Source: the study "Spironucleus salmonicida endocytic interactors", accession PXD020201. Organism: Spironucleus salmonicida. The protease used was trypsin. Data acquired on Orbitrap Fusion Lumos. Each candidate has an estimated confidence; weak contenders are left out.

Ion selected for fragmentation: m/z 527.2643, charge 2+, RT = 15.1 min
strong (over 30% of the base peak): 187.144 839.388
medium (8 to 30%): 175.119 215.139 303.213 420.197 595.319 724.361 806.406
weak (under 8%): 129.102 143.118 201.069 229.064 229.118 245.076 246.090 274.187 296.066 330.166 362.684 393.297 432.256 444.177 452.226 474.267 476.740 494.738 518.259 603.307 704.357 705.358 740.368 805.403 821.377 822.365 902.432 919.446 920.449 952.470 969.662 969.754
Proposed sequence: TLDEYEKR, probability 0.99
Modifications: none; Chemical formula: C45H72N12O17; Calculated monoisotopic mass: 1052.5138 Da; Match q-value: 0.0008; Protein: Elongation factor 1-alpha (SS50377_16931, V6LHU9); Protein positions: 38-45; Taxon: Spironucleus salmonicida; Neutral mass: 1052.514 Da; Residues whose order the peaks leave open: none
Marked peaks: 175.119 y1 | 303.213 y2 | 432.256 y3 | 595.319 y4 | 724.361 y5 | 362.684 y5^2 | 839.388 y6 | 420.197 y6^2 | 952.470 y7 | 476.740 y7^2 | 215.139 b2 | 330.166 b3 | 821.377 y6-H2O | 822.365 y6-NH3 | 187.144 a2 | 518.259 p-H2O^2 | 229.118 int LD | 245.076 int DE
Probable co-eluting peptide: MNTTEAEVR/2 at m/z 525.75, with 246.090 b2 | 274.187 y2 | 474.267 y4 | 603.307 y5 | 704.357 y6 | 805.403 y7 | 919.446 y8